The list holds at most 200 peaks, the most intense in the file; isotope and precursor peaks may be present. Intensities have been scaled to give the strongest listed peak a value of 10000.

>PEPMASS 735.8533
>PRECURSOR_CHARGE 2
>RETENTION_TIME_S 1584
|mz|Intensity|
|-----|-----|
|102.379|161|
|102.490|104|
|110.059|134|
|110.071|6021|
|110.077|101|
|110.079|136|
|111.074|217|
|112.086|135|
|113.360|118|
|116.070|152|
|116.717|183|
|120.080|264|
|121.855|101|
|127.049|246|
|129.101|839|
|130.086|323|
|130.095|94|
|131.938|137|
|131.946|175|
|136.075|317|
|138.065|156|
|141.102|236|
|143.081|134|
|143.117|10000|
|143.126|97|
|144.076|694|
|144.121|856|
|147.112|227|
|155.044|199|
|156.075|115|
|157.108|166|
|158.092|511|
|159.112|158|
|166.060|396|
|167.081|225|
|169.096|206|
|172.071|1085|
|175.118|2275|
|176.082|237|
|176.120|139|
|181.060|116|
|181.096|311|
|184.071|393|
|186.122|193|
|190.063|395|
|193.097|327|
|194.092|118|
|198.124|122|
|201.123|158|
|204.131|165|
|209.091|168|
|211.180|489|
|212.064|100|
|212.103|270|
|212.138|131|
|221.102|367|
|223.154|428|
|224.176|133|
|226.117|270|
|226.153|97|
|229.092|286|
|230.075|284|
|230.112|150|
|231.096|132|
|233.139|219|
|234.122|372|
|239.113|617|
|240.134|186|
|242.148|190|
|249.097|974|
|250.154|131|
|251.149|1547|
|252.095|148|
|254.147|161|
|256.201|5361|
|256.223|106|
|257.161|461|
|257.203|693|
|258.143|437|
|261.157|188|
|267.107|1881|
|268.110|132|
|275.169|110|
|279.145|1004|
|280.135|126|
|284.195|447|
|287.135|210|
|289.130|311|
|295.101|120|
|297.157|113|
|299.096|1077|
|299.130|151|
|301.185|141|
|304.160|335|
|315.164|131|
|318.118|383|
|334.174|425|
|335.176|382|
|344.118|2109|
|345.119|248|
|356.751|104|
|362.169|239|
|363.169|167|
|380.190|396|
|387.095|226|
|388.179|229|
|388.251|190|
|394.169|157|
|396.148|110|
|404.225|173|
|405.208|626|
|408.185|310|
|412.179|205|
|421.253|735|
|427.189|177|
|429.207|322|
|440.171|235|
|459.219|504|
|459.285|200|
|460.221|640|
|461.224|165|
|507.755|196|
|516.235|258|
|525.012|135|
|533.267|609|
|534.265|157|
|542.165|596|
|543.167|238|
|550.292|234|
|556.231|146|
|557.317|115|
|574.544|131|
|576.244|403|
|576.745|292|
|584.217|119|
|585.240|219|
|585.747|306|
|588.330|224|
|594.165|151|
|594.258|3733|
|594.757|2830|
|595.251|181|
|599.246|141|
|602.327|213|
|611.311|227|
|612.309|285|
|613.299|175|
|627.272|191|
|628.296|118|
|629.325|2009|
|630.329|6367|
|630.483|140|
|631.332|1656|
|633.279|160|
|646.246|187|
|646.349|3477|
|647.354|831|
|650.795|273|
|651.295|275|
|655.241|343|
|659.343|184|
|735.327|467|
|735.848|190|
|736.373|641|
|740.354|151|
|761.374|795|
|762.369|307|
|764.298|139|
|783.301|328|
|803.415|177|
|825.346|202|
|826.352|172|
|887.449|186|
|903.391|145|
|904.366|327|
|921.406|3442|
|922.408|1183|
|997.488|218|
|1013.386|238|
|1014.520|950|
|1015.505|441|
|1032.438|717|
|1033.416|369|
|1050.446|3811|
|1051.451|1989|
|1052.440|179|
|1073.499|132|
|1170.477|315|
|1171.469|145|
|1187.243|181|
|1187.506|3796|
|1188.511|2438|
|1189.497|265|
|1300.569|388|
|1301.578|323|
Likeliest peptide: [Carbamidomethyl]-ILHEC[Carbamidomethyl]DLQTER
Conf.: 85%
Formula: C60H99N19O22S
Theoretical neutral mass: 1469.6933 Da
Precursor mass error: -0.8 ppm
Share of listed intensity explained: 61%
Measured neutral mass: 1469.692 Da
Order taken from the database: none
Explained peaks:
ion	m/z
y1	175.12
y2	304.16
y3	405.21
y4	533.27
y5	646.35
y6	761.37
y7	921.41
y8	1050.45
y9	1187.51
y9^2	594.26
y10^2	650.80
b2	284.20
b3	421.25
b4	550.29
b6	825.35
y1-H2O	157.11
y1-NH3	158.09
y2-NH3	287.14
y3-NH3	388.18
y4-NH3	516.24
y5-NH3	629.33
y5-NH3^2	315.16
y7-H2O	903.39
y8-H2O	1032.44
y8-NH3	1033.42
y9-NH3	1170.48
y9-NH3^2	585.75
a1	143.12
a2	256.20
p^2	735.85
internal-QT-H2O	212.10
internal-LH-CO	223.15
internal-QT	230.11
internal-TE	231.10
internal-HE-CO	239.11
internal-LQ	242.15
internal-HE-H2O	249.10
internal-LH	251.15
internal-HE	267.11
internal-LHE	380.19
internal-HEC[Carbamidomethyl]D	542.17
immonium H	110.07
immonium R-NH3	112.09
immonium H isotope	111.07
a1 isotope	144.12
y1 isotope	176.12
a2 isotope	257.20
internal-HE isotope	268.11
internal-HEC[Carbamidomethyl]D isotope	543.17
y9^2 isotope	594.76
y5 isotope	647.35
y10^2 isotope	651.30
b6 isotope	826.35
y7 isotope	922.41
y8 isotope	1051.45
y9 isotope	1188.51

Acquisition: Digestion: trypsin. Fragmented using HCD.